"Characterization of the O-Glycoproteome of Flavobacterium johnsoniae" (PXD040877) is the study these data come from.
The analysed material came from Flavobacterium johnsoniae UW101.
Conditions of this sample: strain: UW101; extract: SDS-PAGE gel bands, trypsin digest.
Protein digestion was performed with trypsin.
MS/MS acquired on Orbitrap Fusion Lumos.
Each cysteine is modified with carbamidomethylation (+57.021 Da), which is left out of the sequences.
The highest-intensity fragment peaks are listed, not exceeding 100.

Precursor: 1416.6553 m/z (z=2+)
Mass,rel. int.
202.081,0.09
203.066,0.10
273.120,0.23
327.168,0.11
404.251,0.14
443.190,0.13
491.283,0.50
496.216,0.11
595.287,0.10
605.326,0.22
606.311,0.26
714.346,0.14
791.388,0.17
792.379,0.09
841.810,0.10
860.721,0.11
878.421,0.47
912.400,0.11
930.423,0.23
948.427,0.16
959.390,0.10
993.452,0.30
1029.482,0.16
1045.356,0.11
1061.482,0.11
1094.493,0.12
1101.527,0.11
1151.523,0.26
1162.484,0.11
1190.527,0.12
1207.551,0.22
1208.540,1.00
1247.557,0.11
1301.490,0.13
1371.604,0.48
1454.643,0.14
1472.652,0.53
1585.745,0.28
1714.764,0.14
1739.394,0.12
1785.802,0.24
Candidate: VSGGASTATSEVAELTYGGTN(+0.98)SADNSGSIK, 0.95
Modifications: deamidation on N21
Molecular formula: C115H186N32O51
Theoretical neutral mass: 2831.2945 Da
Mass error: +0.6 ppm
Bonds covered: 15 of 29
Protein: Hypothetical lipoprotein (Fjoh_0546, A5FMJ3)
Residues: 135-164
Measured neutral mass: 2831.296 Da
Residues whose order the peaks leave open: V1-E11, A23-D24, G27-K30
Marked peaks: y4 (404.251), y5 +S (491.283), y6 +N (605.326), y8 +AD (791.388), y9 +S (878.421), y10 +N(+0.98) (993.452), y11 +T (1094.493), y12 +G (1151.523), y13 +G (1208.540), y14 +Y (1371.604), y15 +T (1472.652), y16 +L (1585.745), y17 +E (1714.764), y18 +A (1785.802), b11 (948.427), b14 +VAE (1247.557), y13-H2O (1190.527), y15-H2O (1454.643), b9-H2O (714.346), b11-H2O (930.423), b12-H2O (1029.482), int(NS) (202.081), int(N(+0.98)S) (203.066), int(SGGA) (273.120)